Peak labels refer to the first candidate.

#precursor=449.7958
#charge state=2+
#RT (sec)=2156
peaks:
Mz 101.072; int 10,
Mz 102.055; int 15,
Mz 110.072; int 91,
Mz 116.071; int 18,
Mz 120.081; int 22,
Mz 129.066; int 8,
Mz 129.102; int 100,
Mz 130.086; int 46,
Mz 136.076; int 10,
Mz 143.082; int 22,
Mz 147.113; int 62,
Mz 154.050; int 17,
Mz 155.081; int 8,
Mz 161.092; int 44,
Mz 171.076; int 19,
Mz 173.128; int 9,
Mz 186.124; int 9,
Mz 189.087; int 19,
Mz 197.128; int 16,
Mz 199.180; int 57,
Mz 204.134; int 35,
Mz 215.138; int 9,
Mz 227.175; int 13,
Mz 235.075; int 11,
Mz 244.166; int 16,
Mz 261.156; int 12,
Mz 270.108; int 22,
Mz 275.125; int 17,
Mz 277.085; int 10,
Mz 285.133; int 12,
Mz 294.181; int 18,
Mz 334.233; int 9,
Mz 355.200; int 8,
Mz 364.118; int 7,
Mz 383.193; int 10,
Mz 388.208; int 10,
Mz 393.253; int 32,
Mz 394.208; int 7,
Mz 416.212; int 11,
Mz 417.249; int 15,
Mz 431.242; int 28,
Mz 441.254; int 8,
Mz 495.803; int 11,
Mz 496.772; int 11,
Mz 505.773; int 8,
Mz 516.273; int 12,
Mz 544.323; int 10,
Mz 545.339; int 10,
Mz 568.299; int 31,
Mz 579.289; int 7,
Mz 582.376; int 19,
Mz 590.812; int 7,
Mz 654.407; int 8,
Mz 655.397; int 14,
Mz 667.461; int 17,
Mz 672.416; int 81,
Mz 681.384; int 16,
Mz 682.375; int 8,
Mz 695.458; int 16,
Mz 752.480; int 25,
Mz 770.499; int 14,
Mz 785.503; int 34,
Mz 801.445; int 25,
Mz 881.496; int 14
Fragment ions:
- y1+, 147.113
- y2+, 204.134
- y6+, 672.416
- y7+, 785.503
- y7++, 393.253
- b2+, 227.175
- b5+, 582.376
- b6+, 695.458
- b7+, 752.480
- y1-H2O+, 129.102
- y1-NH3+, 130.086
- y2-H2O+, 186.124
- y6-NH3+, 655.397
- a2+, 199.180
- a6+, 667.461
- immonium Q, 101.072
Rank 1: LLARQIGK
Confidence: 98%
Other candidates: -
Formula: C40H75N13O10 | Calculated monoisotopic mass: 897.5760 Da | Precursor error: +1.2 ppm | Cleavages seen: 5 of 7 | Protein match: Vesicle-fusing ATPase (Nsf, P46460) | Location: 268-275 | Observed mass: 897.577 Da | Peptide ends: one end was not made by the enzyme | Order not fixed by the main ion series: A3-Q5

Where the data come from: Sample source (organism): Mus musculus. Experimental condition: strain: C57BL/10J; extract: SDS lysate, MED FASP LysC and trypsin digest. Proteins were subjected to digestion with trypsin. These are HCD spectra acquired on Q Exactive HF.